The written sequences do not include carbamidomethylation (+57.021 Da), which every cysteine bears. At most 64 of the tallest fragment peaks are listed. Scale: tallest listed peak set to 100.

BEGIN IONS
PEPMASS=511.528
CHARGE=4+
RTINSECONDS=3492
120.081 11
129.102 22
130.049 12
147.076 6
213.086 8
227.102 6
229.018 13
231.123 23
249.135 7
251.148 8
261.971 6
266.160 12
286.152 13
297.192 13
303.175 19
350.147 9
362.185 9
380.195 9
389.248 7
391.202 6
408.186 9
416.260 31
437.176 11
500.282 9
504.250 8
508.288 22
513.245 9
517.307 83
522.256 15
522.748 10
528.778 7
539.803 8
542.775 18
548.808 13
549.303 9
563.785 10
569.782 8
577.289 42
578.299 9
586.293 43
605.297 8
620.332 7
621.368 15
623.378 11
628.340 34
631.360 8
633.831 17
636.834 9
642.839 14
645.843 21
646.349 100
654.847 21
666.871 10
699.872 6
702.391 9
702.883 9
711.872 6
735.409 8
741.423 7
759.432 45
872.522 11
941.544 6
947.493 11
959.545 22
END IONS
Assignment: KHLEINPDHSIIETLRQ (prob. 0.99)
Calculated mass: 2042.0909 Da; Intensity explained: 72%; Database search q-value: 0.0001; Protein match: Heat shock protein HSP 90-alpha (HSP90AA1, P07900); Residues: 632-648; Observed mass: 2042.083 Da; Residues whose order the peaks leave open: K1-H2, L3-E4, P7-D8
Ions assigned:
- 147.076: y1 +Q
- 303.175: y2 +R
- 416.260: y3 +L
- 517.307: y4 +T
- 646.349: y5 +E
- 759.432: y6 +I
- 872.522: y7 +I
- 959.545: y8 +S
- 548.808: y9++ +H
- 654.847: y11++ +PD
- 711.872: y12++ +N
- 266.160: b2 +KH
- 508.288: b4 +LE
- 621.368: b5 +I
- 735.409: b6 +N
- 947.493: b8 +PD
- 542.775: b9++ +H
- 362.185: b9+++
- 586.293: b10++ +S
- 391.202: b10+++
- 642.839: b11++ +I
- 130.049: y1-NH3
- 286.152: y2-NH3
- 500.282: y4-NH3
- 628.340: y5-H2O
- 741.423: y6-H2O
- 941.544: y8-H2O
- 539.803: y9-H2O++
- 645.843: y11-H2O++
- 249.135: b2-NH3
- 577.289: b10-H2O++
- 633.831: b11-H2O++
- 213.086: PD internal
- 251.148: HL internal
- 350.147: PDH internal
- 437.176: PDHS internal

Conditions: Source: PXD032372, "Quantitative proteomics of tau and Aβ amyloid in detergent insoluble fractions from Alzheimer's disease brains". The sample was prepared from Homo sapiens. Recorded for this sample: material: frontal cortex; clinical group: Alzheimer's disease. The digest was prepared with Lys-N. MS instrument: Orbitrap Eclipse | fragmentation: HCD.